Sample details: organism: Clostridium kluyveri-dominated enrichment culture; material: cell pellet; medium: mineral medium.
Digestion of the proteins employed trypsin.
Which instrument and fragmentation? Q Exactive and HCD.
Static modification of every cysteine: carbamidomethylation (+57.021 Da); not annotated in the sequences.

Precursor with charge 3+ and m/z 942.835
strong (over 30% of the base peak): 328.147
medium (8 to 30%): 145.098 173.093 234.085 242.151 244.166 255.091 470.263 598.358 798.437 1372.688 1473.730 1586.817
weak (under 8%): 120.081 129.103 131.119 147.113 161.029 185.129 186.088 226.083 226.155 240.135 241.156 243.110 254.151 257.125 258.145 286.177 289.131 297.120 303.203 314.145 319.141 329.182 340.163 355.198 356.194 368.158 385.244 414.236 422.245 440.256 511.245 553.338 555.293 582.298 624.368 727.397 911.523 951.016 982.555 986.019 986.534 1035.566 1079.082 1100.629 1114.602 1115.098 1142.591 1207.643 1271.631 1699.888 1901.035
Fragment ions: 129.103 (y1-H2O); 145.098 (a2); 147.113 (y1); 173.093 (b2); 185.129 (internal AL); 186.088 (internal NA); 226.155 (y2-H2O); 240.135 (internal EK-H2O); 242.151 (internal LQ); 243.110 (internal QN); 244.166 (y2); 257.125 (internal NAA); 258.145 (internal EK); 286.177 (b3); 314.145 (internal QNA); 329.182 (internal AEK); 355.198 (y3-H2O); 356.194 (internal LQN); 385.244 (internal ASLL); 414.236 (b4); 470.263 (y4); 598.358 (y5); 727.397 (y6); 798.437 (y7); 911.523 (y8); 982.555 (y9); 1035.566 (y19^2+); 1079.082 (y20^2+); 1114.602 (y21^2+); 1115.098 (y21^2+ iso1); 1142.591 (y10); 1271.631 (y11); 1372.688 (y12); 1473.730 (y13); 1586.817 (y14); 1699.888 (y15)
Best match: TALQNAASVASLLLTTECAIAEKPEPK [99%]
Molecular formula: C122H208N32O42S
Calculated monoisotopic mass: 2825.4845 Da
Cleavages seen: 20 of 26
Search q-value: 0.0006